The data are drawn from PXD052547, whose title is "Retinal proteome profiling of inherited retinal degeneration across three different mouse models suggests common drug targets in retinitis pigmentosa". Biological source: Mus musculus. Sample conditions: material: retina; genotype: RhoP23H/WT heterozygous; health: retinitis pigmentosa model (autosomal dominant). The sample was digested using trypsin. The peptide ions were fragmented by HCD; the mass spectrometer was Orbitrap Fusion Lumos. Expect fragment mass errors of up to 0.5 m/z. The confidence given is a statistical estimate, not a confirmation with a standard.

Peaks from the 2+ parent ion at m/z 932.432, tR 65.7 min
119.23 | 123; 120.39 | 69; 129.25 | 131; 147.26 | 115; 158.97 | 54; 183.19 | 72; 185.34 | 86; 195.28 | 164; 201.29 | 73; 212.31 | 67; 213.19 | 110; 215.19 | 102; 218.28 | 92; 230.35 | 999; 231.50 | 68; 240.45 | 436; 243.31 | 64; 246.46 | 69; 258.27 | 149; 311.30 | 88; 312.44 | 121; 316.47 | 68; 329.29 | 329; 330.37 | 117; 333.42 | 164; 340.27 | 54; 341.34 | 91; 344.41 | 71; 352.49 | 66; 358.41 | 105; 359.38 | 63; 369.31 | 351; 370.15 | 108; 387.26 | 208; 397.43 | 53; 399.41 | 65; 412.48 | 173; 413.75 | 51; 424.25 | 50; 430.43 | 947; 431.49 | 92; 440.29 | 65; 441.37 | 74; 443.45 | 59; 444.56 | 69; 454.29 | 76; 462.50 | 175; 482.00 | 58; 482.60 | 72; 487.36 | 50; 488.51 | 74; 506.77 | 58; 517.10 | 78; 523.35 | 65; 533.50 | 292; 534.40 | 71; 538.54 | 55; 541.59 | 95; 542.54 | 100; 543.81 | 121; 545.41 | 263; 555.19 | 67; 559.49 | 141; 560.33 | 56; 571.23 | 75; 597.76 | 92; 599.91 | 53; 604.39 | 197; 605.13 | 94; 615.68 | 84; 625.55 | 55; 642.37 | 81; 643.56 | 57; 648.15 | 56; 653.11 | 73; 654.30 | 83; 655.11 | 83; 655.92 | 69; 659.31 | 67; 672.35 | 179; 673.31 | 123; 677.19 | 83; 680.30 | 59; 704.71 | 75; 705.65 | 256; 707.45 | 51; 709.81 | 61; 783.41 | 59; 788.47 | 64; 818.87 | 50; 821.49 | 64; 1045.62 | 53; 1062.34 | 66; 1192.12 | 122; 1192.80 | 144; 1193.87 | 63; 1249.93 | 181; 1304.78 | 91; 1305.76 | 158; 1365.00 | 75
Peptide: EQELDGFEEELDPSVK 0.99
Modifications: none
Calculated mass: 1862.8422 Da
Intensity explained: 41%
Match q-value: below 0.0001
Protein: ABC-type organic anion transporter ABCA8A (Abca8a, Q8K442)
Residues: 1596-1611
Neutral mass: 1862.849 Da
Stretches of unproven order: E1-Q2, L4-D5, E8-L11
Matched peaks: 129.25 [y1-H2O] | 147.26 [y1] | 230.35 [a2] | 240.45 [b2-H2O] | 246.46 [y2] | 258.27 [b2] | 316.47 [y3-NH3] | 333.42 [y3] | 369.31 [b3-H2O] | 387.26 [b3] | 412.48 [y4-H2O] | 430.43 [y4] | 431.49 [y4 M+1] | 545.41 [y5] | 625.55 [y11^2+] | 654.30 [b6-H2O] | 672.35 [b6] | 1045.62 [y9] | 1192.80 [y10] | 1193.87 [y10 M+1] | 1249.93 [y11]